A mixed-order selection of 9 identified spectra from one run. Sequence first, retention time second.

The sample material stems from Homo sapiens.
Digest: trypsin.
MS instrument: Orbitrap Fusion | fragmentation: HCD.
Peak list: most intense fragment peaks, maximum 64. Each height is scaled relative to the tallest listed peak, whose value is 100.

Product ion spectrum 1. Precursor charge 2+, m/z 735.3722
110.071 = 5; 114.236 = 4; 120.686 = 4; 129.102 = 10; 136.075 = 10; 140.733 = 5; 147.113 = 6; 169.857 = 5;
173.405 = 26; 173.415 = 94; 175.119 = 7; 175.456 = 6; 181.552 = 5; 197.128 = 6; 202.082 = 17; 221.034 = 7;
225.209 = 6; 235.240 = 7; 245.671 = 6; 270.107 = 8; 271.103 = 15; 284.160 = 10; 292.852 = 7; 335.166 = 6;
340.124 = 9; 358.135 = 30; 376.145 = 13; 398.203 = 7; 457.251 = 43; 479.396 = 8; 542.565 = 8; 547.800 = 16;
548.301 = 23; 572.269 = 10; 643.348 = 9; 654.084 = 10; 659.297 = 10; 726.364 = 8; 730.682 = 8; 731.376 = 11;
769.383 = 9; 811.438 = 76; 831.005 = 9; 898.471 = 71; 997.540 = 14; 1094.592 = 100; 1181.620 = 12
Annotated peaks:
1094.592 y11
811.438 y8
898.471 y9
457.251 y4
358.135 b4-H2O
202.082 b2
547.800 y11^2+
271.103 b3-H2O
997.540 y10
376.145 b4
1181.620 y12
572.269 b6
284.160 int SPV
659.297 b7
643.348 y6
726.364 parent-H2O^2+
175.119 y1
197.128 int PV
Suggested sequence: NSSSPVSPASVPGQR
Confidence: 99%
Competing matches: none close
tR = 49.5 min

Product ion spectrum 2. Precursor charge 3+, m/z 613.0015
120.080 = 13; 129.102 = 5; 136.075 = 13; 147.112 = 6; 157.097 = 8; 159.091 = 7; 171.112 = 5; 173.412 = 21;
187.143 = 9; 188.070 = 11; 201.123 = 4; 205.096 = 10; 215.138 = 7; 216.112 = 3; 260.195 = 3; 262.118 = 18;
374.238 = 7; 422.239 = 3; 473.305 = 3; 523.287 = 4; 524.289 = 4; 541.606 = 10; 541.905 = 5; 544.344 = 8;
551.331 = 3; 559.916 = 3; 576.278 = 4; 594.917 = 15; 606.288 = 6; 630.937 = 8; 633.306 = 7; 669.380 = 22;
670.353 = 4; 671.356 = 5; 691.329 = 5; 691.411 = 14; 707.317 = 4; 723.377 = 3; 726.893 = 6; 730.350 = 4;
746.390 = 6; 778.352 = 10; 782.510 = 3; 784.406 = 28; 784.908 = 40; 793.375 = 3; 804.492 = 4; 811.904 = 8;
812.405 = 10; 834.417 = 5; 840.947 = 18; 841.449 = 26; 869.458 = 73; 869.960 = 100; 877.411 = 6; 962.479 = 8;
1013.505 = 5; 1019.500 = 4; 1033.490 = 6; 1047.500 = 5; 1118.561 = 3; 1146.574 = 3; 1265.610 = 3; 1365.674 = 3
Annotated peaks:
869.960 y15^2+ iso1
869.458 y15^2+
784.908 y13^2+ iso1
784.406 y13^2+
841.449 y14^2+ iso1
669.380 y11^2+
840.947 y14^2+
691.411 y6
120.080 Imm-F
136.075 Imm-Y
544.344 y5
157.097 b2
374.238 y3
726.893 y12^2+
147.112 y1
1033.490 b9
129.102 a2
804.492 y7
473.305 y4
723.377 b13-H2O^2+
1146.574 b10
260.195 y2
Suggested sequence: VGIDDVRDYLFAVNIK
Confidence: 99%
Competing matches: none close
tR = 122.4 min

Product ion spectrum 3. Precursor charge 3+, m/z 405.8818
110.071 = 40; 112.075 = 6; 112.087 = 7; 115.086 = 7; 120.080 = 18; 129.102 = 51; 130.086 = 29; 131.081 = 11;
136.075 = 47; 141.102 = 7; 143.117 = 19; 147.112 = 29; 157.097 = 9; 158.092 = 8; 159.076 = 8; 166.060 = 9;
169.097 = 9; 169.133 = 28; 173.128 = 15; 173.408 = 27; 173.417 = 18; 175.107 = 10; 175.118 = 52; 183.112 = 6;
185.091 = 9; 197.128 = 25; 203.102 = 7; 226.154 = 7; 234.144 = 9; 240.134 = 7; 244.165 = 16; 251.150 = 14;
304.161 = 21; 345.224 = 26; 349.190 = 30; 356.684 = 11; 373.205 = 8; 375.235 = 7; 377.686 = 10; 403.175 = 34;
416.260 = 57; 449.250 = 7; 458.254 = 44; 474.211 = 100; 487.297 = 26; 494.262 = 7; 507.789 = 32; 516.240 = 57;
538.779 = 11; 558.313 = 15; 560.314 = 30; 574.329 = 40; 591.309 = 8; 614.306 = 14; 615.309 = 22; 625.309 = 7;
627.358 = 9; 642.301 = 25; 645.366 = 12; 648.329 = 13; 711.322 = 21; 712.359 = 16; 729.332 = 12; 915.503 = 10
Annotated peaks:
474.211 b4
416.260 y4
175.118 y1
574.329 y6
403.175 b3
345.224 y3
487.297 y5
642.301 b6
711.322 b7-H2O
614.306 a6
729.332 b7
645.366 y7
627.358 y7-H2O
158.092 y1-NH3
112.087 Imm-R-NH3
240.134 int APA
Suggested sequence: RMDAPASAAAVR
Confidence: 99%
Competing matches: none close
tR = 33.8 min

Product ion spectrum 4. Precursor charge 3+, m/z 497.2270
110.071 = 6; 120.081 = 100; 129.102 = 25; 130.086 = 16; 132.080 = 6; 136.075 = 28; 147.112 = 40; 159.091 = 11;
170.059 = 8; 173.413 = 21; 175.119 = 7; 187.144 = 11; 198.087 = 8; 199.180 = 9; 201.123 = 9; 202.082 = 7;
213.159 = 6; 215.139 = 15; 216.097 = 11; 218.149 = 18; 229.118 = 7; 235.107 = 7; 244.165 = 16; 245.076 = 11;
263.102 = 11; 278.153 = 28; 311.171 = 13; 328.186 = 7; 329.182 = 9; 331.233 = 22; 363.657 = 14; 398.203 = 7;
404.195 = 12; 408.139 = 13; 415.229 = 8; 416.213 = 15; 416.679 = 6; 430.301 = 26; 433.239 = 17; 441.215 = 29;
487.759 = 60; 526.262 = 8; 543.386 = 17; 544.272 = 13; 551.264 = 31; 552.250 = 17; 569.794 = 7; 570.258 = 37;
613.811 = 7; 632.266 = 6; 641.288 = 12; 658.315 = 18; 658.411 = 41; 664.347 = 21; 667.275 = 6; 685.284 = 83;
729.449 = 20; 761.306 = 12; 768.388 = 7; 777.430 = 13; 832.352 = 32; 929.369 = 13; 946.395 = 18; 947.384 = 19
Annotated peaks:
120.081 Imm-F
685.284 y5
147.112 y1
570.258 y4
832.352 y6
441.215 y3
278.153 y2
136.075 Imm-Y
129.102 y1-H2O
658.315 b6
946.395 y7
552.250 y4-H2O
130.086 y1-NH3
215.139 b2
416.213 b4
311.171 b3-H2O
408.139 int DEY
544.272 b5
929.369 y7-NH3
641.288 b6-NH3
245.076 int DE
263.102 int FD
216.097 int TN
187.144 a2
329.182 b3
526.262 b5-H2O
198.087 int TN-H2O
202.082 int NS
398.203 b4-H2O
235.107 int FD-CO
416.679 y6^2+
667.275 y5-H2O
Suggested sequence: LTNSQNFDEYMK
Confidence: 99%
Competing matches: none close
Probable co-eluting peptide: WKDSDEADLVLAK, 3+, precursor 497.26. Ions: y2 218.149, y3 331.233, y4 430.301, y5 543.386, b5 632.266, y6 658.411, y7 729.449, b6 761.306
tR = 74.9 min

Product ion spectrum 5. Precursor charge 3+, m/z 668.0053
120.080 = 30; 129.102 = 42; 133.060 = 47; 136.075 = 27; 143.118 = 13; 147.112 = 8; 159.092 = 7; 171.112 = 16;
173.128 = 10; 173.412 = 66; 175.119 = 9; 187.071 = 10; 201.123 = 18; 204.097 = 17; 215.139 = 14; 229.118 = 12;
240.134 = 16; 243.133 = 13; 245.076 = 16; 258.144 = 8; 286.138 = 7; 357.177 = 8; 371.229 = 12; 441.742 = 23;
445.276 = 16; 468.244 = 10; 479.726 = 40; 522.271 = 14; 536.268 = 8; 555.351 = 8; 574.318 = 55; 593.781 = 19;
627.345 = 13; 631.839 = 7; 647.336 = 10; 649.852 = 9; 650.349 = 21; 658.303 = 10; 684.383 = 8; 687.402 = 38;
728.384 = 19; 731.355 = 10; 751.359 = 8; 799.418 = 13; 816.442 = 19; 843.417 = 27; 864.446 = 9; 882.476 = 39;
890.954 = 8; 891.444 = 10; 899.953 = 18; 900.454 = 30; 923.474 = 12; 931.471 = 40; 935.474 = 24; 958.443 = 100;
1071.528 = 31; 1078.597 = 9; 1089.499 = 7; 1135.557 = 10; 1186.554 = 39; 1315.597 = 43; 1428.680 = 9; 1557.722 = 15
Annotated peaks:
958.443 b8
574.318 y5
133.060 y1
1315.597 b11
931.471 y8
479.726 b8^2+
1186.554 b10
687.402 y6
1071.528 b9
900.454 b15^2+ iso1
843.417 b7
935.474 b16^2+
816.442 y7
593.781 b10^2+
201.123 int LD-CO
899.953 b15^2+
204.097 y2
445.276 y4
245.076 int DE
240.134 int EK-H2O
1557.722 b13
215.139 a2
799.418 y7-NH3
243.133 b2
627.345 b5
371.229 int IEK
229.118 int LD
658.303 b11^2+
891.444 b15-NH3^2+
187.071 y2-NH3
1428.680 b12
890.954 b15-H2O^2+
258.144 int EK
536.268 b9^2+
Suggested sequence: IERLDTDDLDEIEKIAN
Confidence: 99%
Competing matches: none close
tR = 108.1 min

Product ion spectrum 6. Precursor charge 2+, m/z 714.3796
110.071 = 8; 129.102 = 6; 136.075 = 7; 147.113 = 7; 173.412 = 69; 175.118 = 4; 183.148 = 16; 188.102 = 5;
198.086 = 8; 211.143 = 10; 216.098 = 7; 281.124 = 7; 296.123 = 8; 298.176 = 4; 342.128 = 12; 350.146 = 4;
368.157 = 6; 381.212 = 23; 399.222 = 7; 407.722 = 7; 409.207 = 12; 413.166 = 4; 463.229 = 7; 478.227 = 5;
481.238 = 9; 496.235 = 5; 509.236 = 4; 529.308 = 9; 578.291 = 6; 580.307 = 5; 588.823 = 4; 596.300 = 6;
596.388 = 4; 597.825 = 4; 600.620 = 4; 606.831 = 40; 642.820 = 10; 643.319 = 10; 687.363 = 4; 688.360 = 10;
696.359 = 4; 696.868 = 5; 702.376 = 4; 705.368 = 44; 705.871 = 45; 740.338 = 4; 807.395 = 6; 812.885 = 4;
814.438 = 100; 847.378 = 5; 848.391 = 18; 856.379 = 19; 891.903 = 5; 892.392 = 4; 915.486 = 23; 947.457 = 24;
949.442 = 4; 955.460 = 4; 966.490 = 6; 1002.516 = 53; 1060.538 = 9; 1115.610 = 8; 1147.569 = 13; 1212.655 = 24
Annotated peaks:
814.438 y8
1002.516 y10
705.871 parent-H2O^2+ iso1
705.368 parent-H2O^2+
606.831 y12^2+
1212.655 y12
915.486 y9
183.148 int PI-CO
409.207 b4-NH3
211.143 int PI
529.308 y5
1115.610 y11
198.086 b2-H2O
296.123 b3-NH3
399.222 int PIST
216.098 b2
407.722 y8^2+
596.300 b6-H2O
496.235 b5-NH3
188.102 a2
175.118 y1
298.176 int SPI
597.825 y12-H2O^2+
Suggested sequence: QSPISTPTSPGSLR
Confidence: 99%
Competing matches: none close
tR = 63.7 min

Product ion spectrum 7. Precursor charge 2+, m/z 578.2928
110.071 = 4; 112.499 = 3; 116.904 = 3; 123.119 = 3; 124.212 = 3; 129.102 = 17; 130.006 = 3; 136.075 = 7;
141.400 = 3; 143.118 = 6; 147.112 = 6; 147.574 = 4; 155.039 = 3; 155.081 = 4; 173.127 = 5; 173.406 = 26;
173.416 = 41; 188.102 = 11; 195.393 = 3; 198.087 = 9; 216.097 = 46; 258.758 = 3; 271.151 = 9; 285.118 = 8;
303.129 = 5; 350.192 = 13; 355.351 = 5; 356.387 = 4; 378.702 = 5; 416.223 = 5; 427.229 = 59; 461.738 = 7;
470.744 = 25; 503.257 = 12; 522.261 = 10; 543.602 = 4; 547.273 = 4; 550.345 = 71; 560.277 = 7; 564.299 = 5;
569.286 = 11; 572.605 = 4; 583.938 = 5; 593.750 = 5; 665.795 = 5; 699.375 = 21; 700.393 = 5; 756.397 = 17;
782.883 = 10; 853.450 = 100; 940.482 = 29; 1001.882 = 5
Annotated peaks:
853.450 y9
427.229 y9^2+
216.097 b2
940.482 y10
470.744 y10^2+
699.375 y7
756.397 y8
350.192 y7^2+
503.257 y5
569.286 parent-H2O^2+
188.102 a2
198.087 b2-H2O
285.118 b3-H2O
461.738 y10-H2O^2+
303.129 b3
416.223 y4
378.702 y8^2+
155.081 int PG
Suggested sequence: NTSPGPVSSPGR
Confidence: 99%
Competing matches: none close
tR = 28.6 min

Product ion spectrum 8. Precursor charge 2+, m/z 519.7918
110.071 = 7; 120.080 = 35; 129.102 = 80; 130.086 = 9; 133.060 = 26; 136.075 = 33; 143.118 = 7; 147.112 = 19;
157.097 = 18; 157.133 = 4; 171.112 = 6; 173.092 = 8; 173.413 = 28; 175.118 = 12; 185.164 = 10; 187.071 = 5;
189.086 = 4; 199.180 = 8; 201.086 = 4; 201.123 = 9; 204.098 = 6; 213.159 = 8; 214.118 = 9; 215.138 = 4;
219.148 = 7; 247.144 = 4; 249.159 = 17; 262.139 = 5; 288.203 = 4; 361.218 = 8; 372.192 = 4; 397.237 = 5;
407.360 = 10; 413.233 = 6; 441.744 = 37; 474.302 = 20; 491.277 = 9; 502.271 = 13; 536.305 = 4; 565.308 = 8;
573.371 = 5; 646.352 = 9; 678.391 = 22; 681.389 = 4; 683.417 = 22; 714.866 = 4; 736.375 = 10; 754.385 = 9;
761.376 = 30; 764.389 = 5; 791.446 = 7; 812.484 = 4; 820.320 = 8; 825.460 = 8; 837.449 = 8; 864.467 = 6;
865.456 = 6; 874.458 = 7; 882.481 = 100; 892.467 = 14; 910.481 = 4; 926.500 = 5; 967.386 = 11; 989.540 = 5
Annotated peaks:
882.481 y7
129.102 a2
441.744 y7^2+
120.080 Imm-F
678.391 y5
147.112 y1
157.097 b2
892.467 b8
130.086 y1-NH3
214.118 b3
491.277 y8^2+
565.308 y4
825.460 y6
874.458 b8-H2O
864.467 y7-H2O
413.233 y6^2+
865.456 y7-NH3
262.139 y2
Suggested sequence: GVGFIRFDK
Confidence: 99%
Competing matches: none close
Probable co-eluting peptide: ESQSHPGDFVLSVR, 3+, precursor 519.93. Ions: y1 175.118, y3 361.218, y4 474.302, y5 573.371, y9 989.540
tR = 71.7 min

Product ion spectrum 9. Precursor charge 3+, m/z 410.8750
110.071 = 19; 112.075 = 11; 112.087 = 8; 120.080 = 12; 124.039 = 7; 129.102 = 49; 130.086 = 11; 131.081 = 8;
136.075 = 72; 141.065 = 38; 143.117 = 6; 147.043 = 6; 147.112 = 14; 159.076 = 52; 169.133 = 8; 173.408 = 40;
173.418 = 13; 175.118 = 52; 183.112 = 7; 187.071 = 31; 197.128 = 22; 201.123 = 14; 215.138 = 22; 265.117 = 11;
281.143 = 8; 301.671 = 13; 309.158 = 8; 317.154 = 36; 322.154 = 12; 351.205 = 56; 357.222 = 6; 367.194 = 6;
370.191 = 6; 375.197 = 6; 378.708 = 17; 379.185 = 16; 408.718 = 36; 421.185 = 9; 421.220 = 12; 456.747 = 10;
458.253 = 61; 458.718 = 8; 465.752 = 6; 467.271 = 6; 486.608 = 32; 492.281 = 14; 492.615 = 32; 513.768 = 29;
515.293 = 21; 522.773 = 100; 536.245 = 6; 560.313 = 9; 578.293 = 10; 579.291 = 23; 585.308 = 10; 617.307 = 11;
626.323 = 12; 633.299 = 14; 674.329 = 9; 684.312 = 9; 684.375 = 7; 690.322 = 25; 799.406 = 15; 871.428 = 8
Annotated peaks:
522.773 y9^2+
458.253 y8^2+
351.205 y6^2+
159.076 a2
175.118 y1
408.718 y7^2+
187.071 b2
513.768 y9-H2O^2+
799.406 y7-NH3
301.671 y5^2+
585.308 y5-NH3
578.293 y10-H2O^2+
112.087 Imm-R-NH3
684.375 y6-NH3
375.197 y3
Suggested sequence: GEEVDVARAER
Confidence: 99%
Competing matches: none close
tR = 32.4 min